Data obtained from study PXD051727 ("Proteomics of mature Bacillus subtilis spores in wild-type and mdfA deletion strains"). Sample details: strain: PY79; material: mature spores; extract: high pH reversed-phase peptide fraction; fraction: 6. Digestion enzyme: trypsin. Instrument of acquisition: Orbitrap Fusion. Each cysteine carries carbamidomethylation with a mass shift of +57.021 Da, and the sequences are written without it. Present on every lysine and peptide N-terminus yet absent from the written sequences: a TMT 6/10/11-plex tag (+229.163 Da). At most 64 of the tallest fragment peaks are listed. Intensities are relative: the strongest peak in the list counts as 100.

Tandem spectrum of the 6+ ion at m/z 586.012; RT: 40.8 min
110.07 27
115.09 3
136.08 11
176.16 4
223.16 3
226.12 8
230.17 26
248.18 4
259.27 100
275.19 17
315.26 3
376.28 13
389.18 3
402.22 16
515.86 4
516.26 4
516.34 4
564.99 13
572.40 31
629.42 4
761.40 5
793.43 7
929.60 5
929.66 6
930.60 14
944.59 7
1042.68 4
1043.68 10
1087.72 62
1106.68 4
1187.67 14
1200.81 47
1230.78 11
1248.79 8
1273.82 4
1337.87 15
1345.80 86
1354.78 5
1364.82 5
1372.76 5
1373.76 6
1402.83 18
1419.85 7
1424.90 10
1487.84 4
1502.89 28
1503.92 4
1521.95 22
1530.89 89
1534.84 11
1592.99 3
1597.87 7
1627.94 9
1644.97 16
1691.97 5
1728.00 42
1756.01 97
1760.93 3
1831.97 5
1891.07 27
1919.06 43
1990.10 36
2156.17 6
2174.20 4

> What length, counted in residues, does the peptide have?
Number of residues: 22.

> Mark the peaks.
y(1) 376.28
y(3) 572.40
y(4) 929.66
y(5) 2+ 515.86
y(6) 1087.72
y(7) 1200.81
y(8) 1337.87
y(9) 1424.90
y(10) 1521.95
y(11) 1592.99
b(2) 402.22
b(3) 516.26
b(5) 1230.78
b(6) 1345.80
b(7) 1402.83
b(8) 1530.89
b(9) 1627.94
b(10) 1756.01
b(11) 1919.06
b(12) 1990.10
b(14) 2174.20
b(14)-H2O 2156.17
a(8) 1502.89
a(10) 1728.00
a(11) 1891.07
int QP 226.12
int PQY 389.18
int GTK 516.34
int LGTK 629.42
imm(H) 110.07
imm(Y) 136.08
cleaved tag 230.17

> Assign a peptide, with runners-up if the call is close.
GN(deam)NKKN(deam)GQPQYAPSHLGTKPVK
Chance of being right: 0.95

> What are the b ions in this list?
b2, b3, b5, b6, b7, b8, b9, b10, b11, b12 and b14.

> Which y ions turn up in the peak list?
y1, y3, y4, y5, y6, y7, y8, y9, y10 and y11.

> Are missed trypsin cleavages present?
2, on the C-terminal side of K4 and K5.

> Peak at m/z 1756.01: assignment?
You are looking at b(10) at m/z 1756.01, which corresponds to the first 10 residues (GNNKKNGQPQ), charge 1+.